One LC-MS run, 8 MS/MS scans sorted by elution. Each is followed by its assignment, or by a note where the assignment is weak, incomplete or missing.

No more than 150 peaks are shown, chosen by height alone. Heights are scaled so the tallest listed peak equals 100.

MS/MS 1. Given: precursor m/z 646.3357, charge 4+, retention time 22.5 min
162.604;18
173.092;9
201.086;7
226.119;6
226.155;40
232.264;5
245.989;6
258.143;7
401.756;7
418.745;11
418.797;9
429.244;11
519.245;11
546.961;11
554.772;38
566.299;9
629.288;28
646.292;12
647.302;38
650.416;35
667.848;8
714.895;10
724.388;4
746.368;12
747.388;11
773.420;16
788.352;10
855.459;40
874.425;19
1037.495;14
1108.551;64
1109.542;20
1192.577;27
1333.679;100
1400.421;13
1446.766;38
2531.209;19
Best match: unidentified

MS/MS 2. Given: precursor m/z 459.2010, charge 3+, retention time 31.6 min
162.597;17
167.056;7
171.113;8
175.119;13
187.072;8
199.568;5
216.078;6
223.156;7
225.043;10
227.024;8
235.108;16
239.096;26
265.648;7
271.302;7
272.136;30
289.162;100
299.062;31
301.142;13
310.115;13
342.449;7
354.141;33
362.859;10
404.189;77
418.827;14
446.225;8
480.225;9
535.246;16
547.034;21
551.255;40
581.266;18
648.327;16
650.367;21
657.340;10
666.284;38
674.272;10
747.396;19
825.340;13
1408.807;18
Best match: GSMKNFC[Carbamidomethyl]FNDR - favoured
Labelled peaks: 404.189 b4, 551.255 y4, 272.136 y2-H2O, 175.119 y1, 825.340 b7

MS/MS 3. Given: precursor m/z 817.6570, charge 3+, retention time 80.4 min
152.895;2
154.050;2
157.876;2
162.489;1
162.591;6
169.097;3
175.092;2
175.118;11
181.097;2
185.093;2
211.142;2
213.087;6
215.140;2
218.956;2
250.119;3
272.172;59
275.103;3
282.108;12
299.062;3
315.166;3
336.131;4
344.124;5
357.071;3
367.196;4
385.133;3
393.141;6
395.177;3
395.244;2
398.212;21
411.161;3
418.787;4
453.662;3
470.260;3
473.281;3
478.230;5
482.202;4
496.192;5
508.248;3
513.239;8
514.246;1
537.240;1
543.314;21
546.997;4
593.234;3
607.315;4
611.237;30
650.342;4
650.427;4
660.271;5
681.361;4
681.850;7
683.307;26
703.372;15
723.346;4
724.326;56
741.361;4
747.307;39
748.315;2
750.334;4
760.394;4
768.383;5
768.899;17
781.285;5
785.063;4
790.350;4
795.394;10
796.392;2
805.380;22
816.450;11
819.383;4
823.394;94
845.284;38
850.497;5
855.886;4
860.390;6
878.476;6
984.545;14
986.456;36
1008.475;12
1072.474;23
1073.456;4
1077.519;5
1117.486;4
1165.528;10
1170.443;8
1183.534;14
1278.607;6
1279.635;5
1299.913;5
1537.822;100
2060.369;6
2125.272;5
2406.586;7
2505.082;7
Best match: TDHGAEIVYQS[Phospho]PDISM[Oxidation]DGS[Phospho]PR - secure
Modified residues: phosphorylation on S11, oxidation on M16 and phosphorylation on S19
Formula: C95H149N27O43P2S
Cleavages seen: 12 of 20
Order not fixed by the main ion series: T1-G4, Q10-S11, P12-D13, S15-D17, G18-S19
Labelled peaks: 823.394 b8, 272.172 y2, 724.326 b7, 747.307 b13++, 845.284 y7, 986.456 b9, 611.237 b6, 1072.474 y10-H3PO4, 805.380 b8-H2O, 398.212 y4-H3PO4, 1183.534 b11-H3PO4, 175.118 y1, 795.394 a8, 513.239 y5-H3PO4, 1170.443 y10, 860.390 y8-H3PO4, 213.087 int. PD, 496.192 y4, 660.271 y6-H3PO4, 781.285 y7-CH4SO, 482.202 b5, 336.131 b3-H2O, 593.234 b6-H2O, 411.161 b4, 185.093 int. PD-CO, 796.392 a8 isotope, 514.246 y5-H3PO4 isotope

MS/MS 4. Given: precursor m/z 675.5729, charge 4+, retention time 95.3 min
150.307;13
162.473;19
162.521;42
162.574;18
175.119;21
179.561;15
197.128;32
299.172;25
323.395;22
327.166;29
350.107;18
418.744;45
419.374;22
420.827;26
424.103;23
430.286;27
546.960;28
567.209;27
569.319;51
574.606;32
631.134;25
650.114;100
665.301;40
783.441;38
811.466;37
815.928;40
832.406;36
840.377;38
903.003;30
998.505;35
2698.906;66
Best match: no reliable match

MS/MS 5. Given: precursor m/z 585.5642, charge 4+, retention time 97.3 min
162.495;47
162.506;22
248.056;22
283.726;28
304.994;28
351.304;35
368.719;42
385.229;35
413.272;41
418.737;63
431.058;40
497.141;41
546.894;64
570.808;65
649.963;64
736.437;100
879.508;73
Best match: no reliable match

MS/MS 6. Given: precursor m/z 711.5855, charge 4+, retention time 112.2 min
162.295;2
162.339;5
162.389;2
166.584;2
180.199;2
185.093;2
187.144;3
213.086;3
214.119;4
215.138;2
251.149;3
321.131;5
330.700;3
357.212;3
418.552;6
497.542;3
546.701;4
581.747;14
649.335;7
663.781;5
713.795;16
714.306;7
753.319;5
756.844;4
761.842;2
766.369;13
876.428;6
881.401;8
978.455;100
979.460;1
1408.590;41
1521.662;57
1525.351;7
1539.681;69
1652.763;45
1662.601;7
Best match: not identified

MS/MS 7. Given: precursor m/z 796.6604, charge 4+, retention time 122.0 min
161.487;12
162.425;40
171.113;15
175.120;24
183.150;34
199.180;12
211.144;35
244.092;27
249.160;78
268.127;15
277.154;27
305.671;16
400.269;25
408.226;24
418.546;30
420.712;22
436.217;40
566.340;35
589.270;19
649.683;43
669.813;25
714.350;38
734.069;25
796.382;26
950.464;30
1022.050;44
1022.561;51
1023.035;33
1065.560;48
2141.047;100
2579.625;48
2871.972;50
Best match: none found

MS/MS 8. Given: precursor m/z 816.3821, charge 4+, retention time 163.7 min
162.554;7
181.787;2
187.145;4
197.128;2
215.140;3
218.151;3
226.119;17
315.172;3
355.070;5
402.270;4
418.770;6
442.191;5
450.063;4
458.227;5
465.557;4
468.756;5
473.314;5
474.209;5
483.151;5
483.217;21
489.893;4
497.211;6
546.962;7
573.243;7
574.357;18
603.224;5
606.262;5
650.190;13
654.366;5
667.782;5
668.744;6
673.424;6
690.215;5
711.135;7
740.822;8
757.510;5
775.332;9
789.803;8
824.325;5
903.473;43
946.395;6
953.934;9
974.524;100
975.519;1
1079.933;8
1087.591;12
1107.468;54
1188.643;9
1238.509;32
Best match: HSHMS[Phospho]SSGSINMLESPQLATLADDVTAALAK - outside chance or HS[Phospho]HMSSSGSINMLESPQLATLADDVTAALAK - outside chance or HSHMSS[Phospho]SGSINMLESPQLATLADDVTAALAK - outside chance or HSHMSSS[Phospho]GSINMLESPQLATLADDVTAALAK - outside chance
Labelled peaks, taking the likeliest candidate: 974.524 y10, 1107.468 b11-H3PO4, 903.473 y9, 1238.509 b12-H3PO4, 574.357 y6, 226.119 int. PQ, 1087.591 y11, 1188.643 y12, 789.803 b14++, 740.822 b14-H3PO4++, 1079.933 b20-NH3++, 668.744 b12++, 673.424 y7, 497.211 b10-H3PO4++, 603.224 b11++, 824.325 b15-H2O++, 473.314 y5, 442.191 int. ESPQ, 187.145 int. TL-CO, 402.270 y4, 218.151 y2, 215.140 int. TL, 197.128 int. TL-H2O, 975.519 y10 isotope

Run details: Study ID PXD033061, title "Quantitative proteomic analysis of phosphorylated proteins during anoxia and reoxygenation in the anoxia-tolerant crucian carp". Origin (species): Carassius carassius. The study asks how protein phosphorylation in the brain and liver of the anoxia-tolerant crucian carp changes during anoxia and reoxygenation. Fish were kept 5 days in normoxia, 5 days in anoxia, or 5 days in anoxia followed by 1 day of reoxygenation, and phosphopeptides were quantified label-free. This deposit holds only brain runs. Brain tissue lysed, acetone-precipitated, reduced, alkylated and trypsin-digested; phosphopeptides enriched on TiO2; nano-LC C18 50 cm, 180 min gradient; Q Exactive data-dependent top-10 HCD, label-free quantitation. Sample conditions: material: brain; extract: phosphopeptides (TiO2 enrichment). Digestion of the proteins employed trypsin. Instrument: Q Exactive.